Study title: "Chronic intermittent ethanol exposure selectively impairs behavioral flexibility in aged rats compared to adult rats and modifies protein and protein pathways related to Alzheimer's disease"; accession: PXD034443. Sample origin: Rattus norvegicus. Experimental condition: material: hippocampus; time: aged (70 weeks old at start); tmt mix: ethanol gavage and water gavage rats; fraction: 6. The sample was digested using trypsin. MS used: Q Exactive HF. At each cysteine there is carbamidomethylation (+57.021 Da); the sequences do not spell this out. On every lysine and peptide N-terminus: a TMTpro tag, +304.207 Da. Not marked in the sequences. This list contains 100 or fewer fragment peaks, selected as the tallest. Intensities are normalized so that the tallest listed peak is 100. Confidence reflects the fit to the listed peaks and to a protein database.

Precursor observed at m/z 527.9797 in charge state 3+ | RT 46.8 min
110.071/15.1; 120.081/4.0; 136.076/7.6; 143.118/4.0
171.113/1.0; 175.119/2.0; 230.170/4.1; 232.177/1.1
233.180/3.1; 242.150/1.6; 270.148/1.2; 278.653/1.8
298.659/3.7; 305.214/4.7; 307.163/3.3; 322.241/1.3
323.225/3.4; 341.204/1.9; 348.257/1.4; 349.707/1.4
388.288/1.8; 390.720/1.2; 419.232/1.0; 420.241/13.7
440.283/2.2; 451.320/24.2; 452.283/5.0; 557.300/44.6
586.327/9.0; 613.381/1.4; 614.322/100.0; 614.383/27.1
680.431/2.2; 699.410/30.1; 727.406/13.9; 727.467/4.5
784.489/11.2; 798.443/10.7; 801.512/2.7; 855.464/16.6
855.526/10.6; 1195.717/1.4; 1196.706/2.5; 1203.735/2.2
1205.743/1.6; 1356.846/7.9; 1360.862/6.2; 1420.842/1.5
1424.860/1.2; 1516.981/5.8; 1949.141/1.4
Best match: N[Deamidated]HGIAGLYK (99%)
Monoisotopic mass: 1580.9172 Da
Error: +0.1 ppm
Cleavages seen: 8 of 8
Protein match: Mitochondrial glutamate carrier 1 (Slc25a22, A0A0G2K5L2)
Taxon: Rattus norvegicus
Measured neutral mass: 1580.917 Da
Order taken from the database: none
Peak labels: 614.322 [b3]; 557.300 [b2]; 699.410 [a4]; 614.383 [y2]; 451.320 [y1]; 855.464 [b6]; 110.071 [H immonium]; 727.406 [b4]; 420.241 [b1]; 784.489 [y4]; 798.443 [b5]; 855.526 [y5]; 586.327 [a3]; 136.076 [Y immonium]; 305.214 [intact tag]; 727.467 [y3]; 143.118 [int(GI-28)]; 298.659 [b3-18^2+]; 242.150 [int(GIA)]; 270.148 [b2-18^2+]; 390.720 [b5-18^2+]; 171.113 [int(GI)]; 419.232 [b6-18^2+]